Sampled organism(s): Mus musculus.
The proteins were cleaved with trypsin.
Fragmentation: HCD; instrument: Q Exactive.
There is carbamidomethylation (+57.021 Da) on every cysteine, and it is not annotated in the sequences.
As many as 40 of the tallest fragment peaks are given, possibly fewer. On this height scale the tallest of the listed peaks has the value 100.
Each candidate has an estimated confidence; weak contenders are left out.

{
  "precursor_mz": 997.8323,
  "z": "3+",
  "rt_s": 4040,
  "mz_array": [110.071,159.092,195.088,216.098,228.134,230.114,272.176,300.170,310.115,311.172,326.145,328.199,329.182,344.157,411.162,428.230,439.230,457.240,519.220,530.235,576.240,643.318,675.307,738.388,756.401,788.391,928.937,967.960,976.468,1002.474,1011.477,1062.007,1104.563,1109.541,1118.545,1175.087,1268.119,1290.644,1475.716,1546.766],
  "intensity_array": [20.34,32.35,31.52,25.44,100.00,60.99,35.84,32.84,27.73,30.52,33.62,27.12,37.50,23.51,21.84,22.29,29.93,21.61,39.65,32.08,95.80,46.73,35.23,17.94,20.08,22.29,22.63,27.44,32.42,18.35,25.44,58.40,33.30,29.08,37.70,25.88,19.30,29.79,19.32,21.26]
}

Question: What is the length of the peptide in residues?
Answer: Residue count: 27.

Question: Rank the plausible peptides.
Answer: INTQWLLTSGTTEANAWKSTLVGHDTF - almost certain

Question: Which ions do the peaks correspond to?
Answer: 110.071 = immonium H; 159.092 = immonium W; 195.088 = internal-GH; 216.098 = internal-NT; 228.134 = b2+; 230.114 = internal-TQ; 272.176 = internal-WL-CO; 300.170 = internal-WL; 310.115 = internal-GHD; 311.172 = b3-H2O+; 326.145 = internal-NTQ-H2O; 329.182 = b3+; 344.157 = internal-NTQ; 411.162 = internal-GHDT; 428.230 = internal-QWL; 439.230 = b4-H2O+; 457.240 = b4+; 519.220 = y4+; 530.235 = internal-NTQW; 576.240 = y5+; 643.318 = b5+; 675.307 = y6+; 738.388 = b6-H2O+; 756.401 = b6+; 788.391 = y7+; 967.960 = y18++; 976.468 = y9+; 1002.474 = y19-H2O++; 1011.477 = y19++; 1062.007 = y20++; 1104.563 = y10+; 1109.541 = y21-H2O++; 1118.545 = y21++; 1175.087 = y22++; 1268.119 = y23++; 1290.644 = y11+; 1475.716 = y13+; 1546.766 = y14+